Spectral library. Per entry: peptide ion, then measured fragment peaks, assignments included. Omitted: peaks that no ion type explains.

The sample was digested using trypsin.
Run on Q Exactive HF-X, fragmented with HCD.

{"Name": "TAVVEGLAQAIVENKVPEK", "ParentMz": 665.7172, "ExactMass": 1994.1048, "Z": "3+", "mz": [101.07, 129.10, 130.09, 143.12, 145.10, 147.11, 171.12, 171.15, 173.09, 185.13, 187.07, 199.15, 200.11, 201.13, 227.10, 229.12, 258.14, 272.16, 286.14, 300.16, 371.20, 373.21, 399.23, 471.26, 472.28, 663.38, 714.42, 719.92, 748.44, 803.95, 804.45, 812.96, 843.47, 862.49, 912.03, 942.54, 1055.62, 1126.66, 1254.72, 1325.76], "intensity": [9, 17, 4, 7, 62, 16, 7, 25, 100, 4, 5, 15, 6, 7, 6, 8, 6, 51, 13, 5, 5, 85, 7, 7, 11, 14, 6, 4, 24, 6, 7, 36, 11, 30, 13, 21, 15, 17, 10, 8], "assignment": ["Imm-Q", "y_1-H2O", "y_1-NH3", "internal AV-CO", "a_2", "y_1", "internal AV", "internal VV-CO", "b_2", "internal LA", "internal EG", "internal VV", "internal AQ", "internal VE-CO", "internal PE", "internal VE", "y_2-H2O", "b_3", "internal VEG", "internal EGL", "internal EGLA", "y_3", "internal AVVE", "internal VENK", "y_4", "y_12++", "y_6", "y_13++", "y_14++", "y_15-H2O++", "y_15-H2O++ iso1", "y_15++", "y_7", "y_16++", "y_17++", "y_8", "y_9", "y_10", "y_11", "y_12"]}
Match confidence: 99%

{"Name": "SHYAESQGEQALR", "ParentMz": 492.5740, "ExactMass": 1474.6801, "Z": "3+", "mz": [101.07, 102.06, 110.07, 136.08, 159.08, 175.12, 187.07, 216.10, 225.10, 270.11, 288.12, 288.21, 338.15, 359.25, 388.17, 459.20, 470.28, 487.31, 588.25, 616.35, 656.35, 673.37, 675.28, 784.41, 860.36], "intensity": [29, 32, 17, 21, 13, 57, 22, 11, 60, 12, 11, 27, 9, 54, 42, 36, 18, 84, 51, 23, 9, 100, 16, 12, 9], "assignment": ["Imm-Q", "Imm-E", "Imm-H", "Imm-Y", "internal GE-CO", "y_1", "internal GE", "internal SQ", "b_2", "internal AES-H2O", "internal AES", "y_2", "b_6++", "y_3", "b_3", "b_4", "y_4-NH3", "y_4", "b_5", "y_5", "y_6-NH3", "y_6", "b_6", "y_7-NH3", "b_8"]}
Match confidence: 99%

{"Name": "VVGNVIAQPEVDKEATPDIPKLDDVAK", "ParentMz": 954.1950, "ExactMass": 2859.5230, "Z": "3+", "mz": [129.10, 147.11, 171.15, 172.07, 199.15, 271.14, 317.22, 342.22, 370.21, 384.23, 432.25, 441.29, 452.25, 469.28, 565.34, 582.37, 605.84, 764.44, 781.46, 885.51, 948.50, 998.61, 1031.55, 1040.56, 1095.58, 1096.08, 1104.58, 1140.11, 1196.65, 1210.68, 1246.20, 1311.71, 1331.72, 1382.76], "intensity": [12, 11, 61, 9, 43, 33, 11, 10, 63, 13, 9, 18, 21, 45, 16, 13, 28, 10, 15, 43, 11, 14, 14, 100, 11, 37, 11, 60, 70, 56, 12, 10, 32, 10], "assignment": ["y_1-H2O", "y_1", "a_2", "internal GN", "b_2", "internal VGN", "y_3", "a_4", "b_4", "internal GNVI", "y_4", "a_5", "b_5-NH3", "b_5", "b_6-NH3", "b_6", "y_11++", "b_8-NH3", "b_8", "y_8", "precursor-NH3+++", "y_9", "y_19-H2O++", "y_19++", "y_20-H2O++", "y_20-NH3++", "y_20++", "y_21++", "y_22++", "y_11", "y_23++", "y_12", "y_25++", "y_13"]}
Match confidence: 99%

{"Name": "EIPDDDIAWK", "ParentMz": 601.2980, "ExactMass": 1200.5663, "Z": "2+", "mz": [129.10, 130.09, 147.11, 215.14, 333.20, 404.23, 480.23, 747.38, 862.40, 959.46], "intensity": [23, 14, 29, 100, 15, 15, 95, 14, 30, 54], "assignment": ["y_1-H2O", "y_1-NH3", "y_1", "a_2", "y_2", "y_3", "y_8++", "y_6", "y_7", "y_8"]}
Match confidence: 99%